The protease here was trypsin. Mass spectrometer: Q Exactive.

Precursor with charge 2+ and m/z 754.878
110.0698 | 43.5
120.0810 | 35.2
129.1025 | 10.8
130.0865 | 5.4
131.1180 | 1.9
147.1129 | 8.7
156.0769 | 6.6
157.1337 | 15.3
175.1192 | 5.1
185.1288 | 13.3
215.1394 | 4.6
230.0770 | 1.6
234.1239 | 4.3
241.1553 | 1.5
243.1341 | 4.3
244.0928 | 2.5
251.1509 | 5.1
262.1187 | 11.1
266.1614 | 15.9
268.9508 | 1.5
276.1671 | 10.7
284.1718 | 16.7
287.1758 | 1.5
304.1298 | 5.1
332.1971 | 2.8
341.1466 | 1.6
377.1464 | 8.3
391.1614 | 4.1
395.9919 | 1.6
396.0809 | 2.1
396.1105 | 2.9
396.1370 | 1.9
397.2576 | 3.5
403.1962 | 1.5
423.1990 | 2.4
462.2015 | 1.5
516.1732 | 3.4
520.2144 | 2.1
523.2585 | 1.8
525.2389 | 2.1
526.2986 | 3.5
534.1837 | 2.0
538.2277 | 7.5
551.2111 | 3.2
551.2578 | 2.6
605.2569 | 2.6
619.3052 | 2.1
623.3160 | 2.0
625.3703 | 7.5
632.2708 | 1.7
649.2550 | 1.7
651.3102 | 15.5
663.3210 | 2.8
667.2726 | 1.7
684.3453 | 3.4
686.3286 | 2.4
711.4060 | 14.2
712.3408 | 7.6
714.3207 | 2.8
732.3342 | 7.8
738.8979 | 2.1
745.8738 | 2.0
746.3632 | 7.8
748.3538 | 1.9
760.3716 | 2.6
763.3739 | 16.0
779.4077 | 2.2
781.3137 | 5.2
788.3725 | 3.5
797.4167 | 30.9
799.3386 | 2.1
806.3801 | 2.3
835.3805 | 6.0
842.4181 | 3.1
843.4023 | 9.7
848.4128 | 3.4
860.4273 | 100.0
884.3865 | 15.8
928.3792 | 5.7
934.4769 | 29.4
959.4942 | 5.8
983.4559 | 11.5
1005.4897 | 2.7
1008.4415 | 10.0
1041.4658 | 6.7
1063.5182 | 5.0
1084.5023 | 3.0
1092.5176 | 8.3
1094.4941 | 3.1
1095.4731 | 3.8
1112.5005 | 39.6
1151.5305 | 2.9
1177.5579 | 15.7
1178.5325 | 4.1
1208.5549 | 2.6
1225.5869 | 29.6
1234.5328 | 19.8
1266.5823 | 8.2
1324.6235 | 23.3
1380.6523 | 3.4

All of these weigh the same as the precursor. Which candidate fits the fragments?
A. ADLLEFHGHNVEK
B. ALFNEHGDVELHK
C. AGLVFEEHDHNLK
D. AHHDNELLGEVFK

B (ALFNEHGDVELHK). Counting the matched b and y ions gives 1 for A, 17 for B, 3 for C and 1 for D.

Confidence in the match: 99%
Annotated peaks: immonium H at 110.07, immonium F at 120.08, y1-H2O at 129.10, y1-NH3 at 130.09, y1 at 147.11, a2 at 157.13, b2 at 185.13, internal FN-CO at 234.12, internal NE at 244.09, internal LH at 251.15, internal FN at 262.12, y2-H2O at 266.16, y2 at 284.17, b3 at 332.20, internal FNE at 391.16, y3 at 397.26, y9-H2O++ at 523.26, y4 at 526.30, y5 at 625.37, a6 at 684.35, b6 at 712.34, p-H2O++ at 745.87, p-NH3++ at 746.36, y7-H2O at 779.41, y7 at 797.42, b8 at 884.39, y8 at 934.48, b9 at 983.46, y9 at 1063.52, a10 at 1084.50, b10-H2O at 1094.49, b10-NH3 at 1095.47, b10 at 1112.50, y10 at 1177.56, b11-NH3 at 1208.55, b11 at 1225.59, y11 at 1324.62
Probable second peptide in the scan: IESSSGLSESEIDR, charge 2, m/z 754.86; its peaks: y1 at 175.12, b2 at 243.13, y5 at 619.31, y7 at 835.38, y9 at 1005.49, y10 at 1092.52, y12 at 1266.58